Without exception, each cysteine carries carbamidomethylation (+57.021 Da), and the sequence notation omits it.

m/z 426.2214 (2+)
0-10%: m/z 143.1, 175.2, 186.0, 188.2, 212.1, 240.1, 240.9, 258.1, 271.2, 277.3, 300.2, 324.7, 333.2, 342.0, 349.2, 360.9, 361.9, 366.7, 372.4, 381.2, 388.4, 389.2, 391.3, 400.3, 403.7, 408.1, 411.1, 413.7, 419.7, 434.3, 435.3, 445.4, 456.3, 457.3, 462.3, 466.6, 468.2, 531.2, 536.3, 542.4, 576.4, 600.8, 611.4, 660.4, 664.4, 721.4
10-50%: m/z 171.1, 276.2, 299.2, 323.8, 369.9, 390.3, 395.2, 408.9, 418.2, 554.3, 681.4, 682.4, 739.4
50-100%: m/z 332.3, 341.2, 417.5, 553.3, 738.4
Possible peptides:
1) IGQYNTR	99%
Mods: none | Elemental formula: C36H58N12O12 | Taxon: Trypanosoma brucei
Fragment annotation:
| m/z | ion |
|---|---|
| 143.1 | a2 |
| 171.1 | b2 |
| 175.2 | y1 |
| 271.2 | a3 |
| 276.2 | y2 |
| 299.2 | b3 |
| 341.2 | y5++ |
| 369.9 | y6++ |
| 390.3 | y3 |
| 391.3 | y3 M+1 |
| 417.5 | p-H2O++ |
| 418.2 | p-NH3++ |
| 434.3 | a4 |
| 462.3 | b4 |
| 553.3 | y4 |
| 554.3 | y4 M+1 |
| 664.4 | y5-NH3 |
| 681.4 | y5 |
| 682.4 | y5 M+1 |
| 721.4 | y6-NH3 |
| 738.4 | y6 |
| 739.4 | y6 M+1 |

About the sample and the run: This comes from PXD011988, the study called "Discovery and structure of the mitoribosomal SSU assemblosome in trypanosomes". Sample organism: Trypanosoma brucei brucei TREU927. Proteolysis was carried out with trypsin. Acquisition was done on LTQ Orbitrap Elite. The fragment scans are low resolution (about ±0.5 m/z).